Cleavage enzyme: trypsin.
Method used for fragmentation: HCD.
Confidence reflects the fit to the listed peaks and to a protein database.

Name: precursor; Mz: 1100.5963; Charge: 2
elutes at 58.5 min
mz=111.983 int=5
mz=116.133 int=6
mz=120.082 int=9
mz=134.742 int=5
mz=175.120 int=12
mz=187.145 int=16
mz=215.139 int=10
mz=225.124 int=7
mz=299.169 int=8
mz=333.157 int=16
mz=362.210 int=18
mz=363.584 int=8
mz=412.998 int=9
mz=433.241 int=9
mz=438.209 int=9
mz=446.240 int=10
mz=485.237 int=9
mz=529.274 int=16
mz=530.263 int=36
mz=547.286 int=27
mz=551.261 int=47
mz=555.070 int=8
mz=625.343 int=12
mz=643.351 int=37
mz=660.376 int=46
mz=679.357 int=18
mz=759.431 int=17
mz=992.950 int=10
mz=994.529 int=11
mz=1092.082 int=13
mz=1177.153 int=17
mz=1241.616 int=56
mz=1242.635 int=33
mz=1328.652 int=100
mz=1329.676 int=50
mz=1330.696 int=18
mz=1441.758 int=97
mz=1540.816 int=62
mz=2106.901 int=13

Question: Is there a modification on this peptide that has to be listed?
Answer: None.

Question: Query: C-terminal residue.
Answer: Arginine [R].

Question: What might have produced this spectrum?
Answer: TLFANIVLSGGSTLFKGFGDR [secure]

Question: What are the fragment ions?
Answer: 175.120 [y1] | 551.261 [y5] | 679.357 [y6] | 1241.616 [y12] | 1328.652 [y13] | 1441.758 [y14] | 1540.816 [y15] | 215.139 [b2] | 362.210 [b3] | 433.241 [b4] | 547.286 [b5] | 660.376 [b6] | 759.431 [b7] | 529.274 [b5-18] | 530.263 [b5-17] | 643.351 [b6-17] | 187.145 [a2] | 1092.082 [p-17(2+)] | 333.157 [int(FAN)] | 446.240 [int(LFAN)] | 120.082 [imm F]

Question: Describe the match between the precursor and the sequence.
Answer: Compared with the calculated m/z (1100.5917), the error amounts to +4.2 ppm.

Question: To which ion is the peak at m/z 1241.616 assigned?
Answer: Assignment for m/z 1241.616: y12, i.e. the last 12 residues (GGSTLFKGFGDR), charge 1+.

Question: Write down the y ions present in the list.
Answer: y1, y5, y6, y12, y13, y14 and y15.